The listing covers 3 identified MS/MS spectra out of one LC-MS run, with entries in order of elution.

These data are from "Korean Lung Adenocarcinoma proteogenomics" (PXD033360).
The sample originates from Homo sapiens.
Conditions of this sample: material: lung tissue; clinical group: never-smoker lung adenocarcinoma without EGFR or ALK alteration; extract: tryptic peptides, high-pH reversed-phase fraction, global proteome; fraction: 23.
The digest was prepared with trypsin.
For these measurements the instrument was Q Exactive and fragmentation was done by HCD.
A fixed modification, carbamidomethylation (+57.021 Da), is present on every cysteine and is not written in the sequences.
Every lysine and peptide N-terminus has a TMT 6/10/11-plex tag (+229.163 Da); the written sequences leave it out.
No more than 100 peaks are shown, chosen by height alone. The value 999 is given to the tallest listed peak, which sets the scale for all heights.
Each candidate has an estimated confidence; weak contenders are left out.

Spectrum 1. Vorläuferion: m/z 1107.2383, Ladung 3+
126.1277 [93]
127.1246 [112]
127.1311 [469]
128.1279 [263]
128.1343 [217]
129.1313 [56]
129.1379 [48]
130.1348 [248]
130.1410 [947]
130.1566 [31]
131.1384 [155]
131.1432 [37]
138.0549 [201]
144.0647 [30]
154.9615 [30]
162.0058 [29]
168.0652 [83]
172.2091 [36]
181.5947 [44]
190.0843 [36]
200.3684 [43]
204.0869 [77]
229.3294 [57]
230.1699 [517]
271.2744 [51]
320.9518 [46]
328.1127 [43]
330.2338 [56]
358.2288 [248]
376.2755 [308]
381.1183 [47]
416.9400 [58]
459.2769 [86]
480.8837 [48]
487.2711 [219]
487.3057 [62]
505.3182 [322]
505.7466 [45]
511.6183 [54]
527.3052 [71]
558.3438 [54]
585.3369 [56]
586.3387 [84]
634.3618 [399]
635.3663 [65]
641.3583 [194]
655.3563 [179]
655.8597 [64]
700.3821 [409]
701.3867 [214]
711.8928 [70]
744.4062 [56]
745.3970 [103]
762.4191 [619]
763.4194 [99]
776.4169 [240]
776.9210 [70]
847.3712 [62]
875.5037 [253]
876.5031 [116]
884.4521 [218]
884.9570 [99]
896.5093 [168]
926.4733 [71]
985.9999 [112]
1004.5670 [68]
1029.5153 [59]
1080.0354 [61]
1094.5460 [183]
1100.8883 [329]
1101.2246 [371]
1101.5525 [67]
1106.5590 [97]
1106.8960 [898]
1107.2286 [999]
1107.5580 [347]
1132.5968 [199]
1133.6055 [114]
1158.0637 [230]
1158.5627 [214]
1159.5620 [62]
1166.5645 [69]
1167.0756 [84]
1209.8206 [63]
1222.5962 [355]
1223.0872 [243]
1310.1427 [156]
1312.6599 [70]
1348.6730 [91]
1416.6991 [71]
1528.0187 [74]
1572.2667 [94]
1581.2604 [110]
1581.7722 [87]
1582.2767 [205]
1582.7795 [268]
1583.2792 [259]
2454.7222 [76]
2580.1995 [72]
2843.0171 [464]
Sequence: QEVNPVRQEIESETTSEEQIQEEK selected as M+2 (probable)
PTMs: only the fixed ones
Species: Homo sapiens
Precursor neutral mass: 3318.693 Da (M+2 peak)
Peak identities: 126.1277 is tag reporter; 127.1246 is tag reporter; 127.1311 is tag reporter; 128.1279 is tag reporter; 128.1343 is tag reporter; 129.1313 is tag reporter; 129.1379 is tag reporter; 130.1348 is tag reporter; 130.1410 is tag reporter; 131.1384 is tag reporter; 131.1432 is tag reporter; 230.1699 is cleaved tag; 330.2338 is a1; 358.2288 is b1; 376.2755 is y1; 459.2769 is a2; 487.2711 is b2; 487.3057 is y2-18; 505.3182 is y2; 558.3438 is a3; 586.3387 is b3; 634.3618 is y3; 635.3663 is y3+i; 655.3563 is b9^2; 655.8597 is b9^2+i; 700.3821 is b4; 701.3867 is b4+i; 711.8928 is b10^2; 744.4062 is y4-18; 745.3970 is y4-17; 762.4191 is y4; 763.4194 is y4+i; 776.4169 is b11^2; 776.9210 is b11^2+i; 875.5037 is y5; 876.5031 is y5+i; 884.4521 is b13^2; 884.9570 is b13^2+i; 896.5093 is b6; 926.4733 is b14-17^2; 1100.8883 is precursor-17^3; 1101.2246 is precursor-17^3+i; 1101.5525 is precursor-17^3+2i; 1106.5590 is precursor^3; 1106.8960 is precursor^3+i; 1107.2286 is precursor^3+2i; 1107.5580 is precursor^3+3i; 1132.5968 is y7; 1133.6055 is y7+i; 1158.0637 is b18^2; 1158.5627 is b18^2+i; 1348.6730 is y9

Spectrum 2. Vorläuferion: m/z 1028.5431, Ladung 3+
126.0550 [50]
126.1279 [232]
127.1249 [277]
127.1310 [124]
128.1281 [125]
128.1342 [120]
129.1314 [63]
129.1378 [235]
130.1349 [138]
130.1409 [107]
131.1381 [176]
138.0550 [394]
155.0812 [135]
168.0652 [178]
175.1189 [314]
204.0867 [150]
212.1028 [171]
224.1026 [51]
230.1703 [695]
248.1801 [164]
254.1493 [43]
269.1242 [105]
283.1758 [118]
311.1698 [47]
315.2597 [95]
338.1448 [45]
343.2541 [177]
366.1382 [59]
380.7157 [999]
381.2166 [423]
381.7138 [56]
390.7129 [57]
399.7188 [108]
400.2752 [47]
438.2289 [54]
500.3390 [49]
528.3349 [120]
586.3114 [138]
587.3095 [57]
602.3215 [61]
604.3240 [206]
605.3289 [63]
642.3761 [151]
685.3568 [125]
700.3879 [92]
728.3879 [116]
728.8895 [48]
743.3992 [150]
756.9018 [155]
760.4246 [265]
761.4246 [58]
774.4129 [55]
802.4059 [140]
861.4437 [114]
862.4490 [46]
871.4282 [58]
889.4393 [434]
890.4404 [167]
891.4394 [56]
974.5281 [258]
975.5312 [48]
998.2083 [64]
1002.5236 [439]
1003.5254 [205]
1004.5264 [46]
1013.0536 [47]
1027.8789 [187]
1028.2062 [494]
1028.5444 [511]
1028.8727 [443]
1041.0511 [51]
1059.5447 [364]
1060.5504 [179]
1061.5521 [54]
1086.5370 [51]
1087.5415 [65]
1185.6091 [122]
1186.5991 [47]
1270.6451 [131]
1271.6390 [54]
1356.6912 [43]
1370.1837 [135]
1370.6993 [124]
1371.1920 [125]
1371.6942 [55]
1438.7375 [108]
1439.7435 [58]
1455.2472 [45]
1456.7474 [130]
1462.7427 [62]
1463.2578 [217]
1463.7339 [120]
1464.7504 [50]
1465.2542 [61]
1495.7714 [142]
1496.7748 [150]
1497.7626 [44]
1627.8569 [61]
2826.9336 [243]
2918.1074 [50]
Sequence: IGQNCSIGPNVSLGPGVVVEDGVCIRR selected as M+2 (secure)
PTMs: only the fixed ones
Species: Homo sapiens
Precursor neutral mass: 3082.607 Da (M+2 peak)
Peak identities: 126.1279 is tag reporter; 127.1249 is tag reporter; 127.1310 is tag reporter; 128.1281 is tag reporter; 128.1342 is tag reporter; 129.1314 is tag reporter; 129.1378 is tag reporter; 130.1349 is tag reporter; 130.1409 is tag reporter; 131.1381 is tag reporter; 155.0812 is internal GP; 175.1189 is y1; 212.1028 is internal PN; 230.1703 is cleaved tag; 254.1493 is internal PGV; 269.1242 is internal GPN; 311.1698 is internal PNV; 315.2597 is a1; 343.2541 is b1; 380.7157 is y6^2; 381.2166 is y6^2+i; 400.2752 is b2; 438.2289 is y7^2; 500.3390 is a3; 528.3349 is b3; 642.3761 is b4; 728.3879 is y13^2; 728.8895 is y13^2+i; 743.3992 is y6-17; 756.9018 is y14^2; 760.4246 is y6; 761.4246 is y6+i; 774.4129 is a5; 802.4059 is b5; 861.4437 is a6; 862.4490 is a6+i; 871.4282 is b6-18; 889.4393 is b6; 890.4404 is b6+i; 891.4394 is b6+2i; 974.5281 is a7; 975.5312 is a7+i; 1002.5236 is b7; 1003.5254 is b7+i; 1004.5264 is b7+2i; 1027.8789 is precursor^3; 1028.2062 is precursor^3+i; 1028.5444 is precursor^3+2i; 1028.8727 is precursor^3+3i; 1059.5447 is b8; 1060.5504 is b8+i; 1061.5521 is b8+2i; 1086.5370 is y9-17; 1087.5415 is y9-17+i; 1185.6091 is y10-17; 1270.6451 is b10; 1271.6390 is b10+i; 1370.1837 is y26^2; 1438.7375 is b12-18; 1439.7435 is b12-18+i; 1456.7474 is b12; 1495.7714 is y14-17; 1496.7748 is y14-17+i

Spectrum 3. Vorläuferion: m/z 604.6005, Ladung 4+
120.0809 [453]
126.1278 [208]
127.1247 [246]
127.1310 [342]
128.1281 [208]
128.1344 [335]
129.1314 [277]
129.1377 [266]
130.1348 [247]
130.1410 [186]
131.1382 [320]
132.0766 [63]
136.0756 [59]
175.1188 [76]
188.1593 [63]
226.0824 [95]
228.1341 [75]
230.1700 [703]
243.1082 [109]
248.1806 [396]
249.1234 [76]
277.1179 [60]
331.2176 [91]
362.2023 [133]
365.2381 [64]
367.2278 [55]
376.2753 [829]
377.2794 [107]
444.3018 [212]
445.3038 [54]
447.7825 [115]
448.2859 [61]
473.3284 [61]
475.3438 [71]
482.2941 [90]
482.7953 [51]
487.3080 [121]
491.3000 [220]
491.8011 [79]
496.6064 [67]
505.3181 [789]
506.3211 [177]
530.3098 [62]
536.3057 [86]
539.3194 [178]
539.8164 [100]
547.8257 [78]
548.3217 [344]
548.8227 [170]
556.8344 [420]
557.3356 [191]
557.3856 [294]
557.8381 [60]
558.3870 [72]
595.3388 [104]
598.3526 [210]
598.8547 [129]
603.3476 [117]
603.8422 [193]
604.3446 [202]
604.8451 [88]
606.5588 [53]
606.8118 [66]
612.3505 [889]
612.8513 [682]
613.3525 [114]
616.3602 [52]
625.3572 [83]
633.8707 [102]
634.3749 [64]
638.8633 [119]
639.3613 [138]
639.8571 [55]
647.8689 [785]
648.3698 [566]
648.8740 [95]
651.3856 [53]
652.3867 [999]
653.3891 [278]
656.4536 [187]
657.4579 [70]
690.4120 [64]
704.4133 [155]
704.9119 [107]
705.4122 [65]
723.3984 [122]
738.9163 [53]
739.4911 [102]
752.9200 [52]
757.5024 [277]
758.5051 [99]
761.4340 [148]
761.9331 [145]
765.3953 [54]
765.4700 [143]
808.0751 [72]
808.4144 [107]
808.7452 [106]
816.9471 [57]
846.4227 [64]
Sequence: TLIVTHSNQALNQLFEK selected as M+1 (secure)
PTMs: only the fixed ones
Species: Homo sapiens
Precursor neutral mass: 2414.373 Da (M+1 peak)
Peak identities: 120.0809 is F immonium; 126.1278 is tag reporter; 127.1247 is tag reporter; 127.1310 is tag reporter; 128.1281 is tag reporter; 128.1344 is tag reporter; 129.1314 is tag reporter; 129.1377 is tag reporter; 130.1348 is tag reporter; 130.1410 is tag reporter; 131.1382 is tag reporter; 228.1341 is internal LN; 230.1700 is cleaved tag; 243.1082 is internal NQ; 249.1234 is internal FE-28; 277.1179 is internal FE; 331.2176 is b1; 376.2753 is y1; 377.2794 is y1+i; 444.3018 is b2; 445.3038 is b2+i; 447.7825 is b6^2; 448.2859 is b6^2+i; 482.2941 is b7-18^2; 482.7953 is b7-18^2+i; 487.3080 is y2-18; 491.3000 is b7^2; 491.8011 is b7^2+i; 505.3181 is y2; 506.3211 is y2+i; 539.3194 is b8-18^2; 539.8164 is b8-18^2+i; 548.3217 is b8^2; 548.8227 is b8^2+i; 557.3856 is b3; 558.3870 is b3+i; 612.3505 is b9^2; 612.8513 is b9^2+i; 613.3525 is b9^2+2i; 634.3749 is y3-18; 638.8633 is b10-18^2; 639.3613 is b10-17^2; 639.8571 is b10-17^2+i; 647.8689 is b10^2; 648.3698 is b10^2+i; 648.8740 is b10^2+2i; 652.3867 is y3; 653.3891 is y3+i; 656.4536 is b4; 657.4579 is b4+i; 704.4133 is b11^2; 704.9119 is b11^2+i; 705.4122 is b11^2+2i; 739.4911 is b5-18; 752.9200 is b12-17^2; 757.5024 is b5; 758.5051 is b5+i; 761.4340 is b12^2; 761.9331 is b12^2+i; 765.4700 is y4; 816.9471 is b13-17^2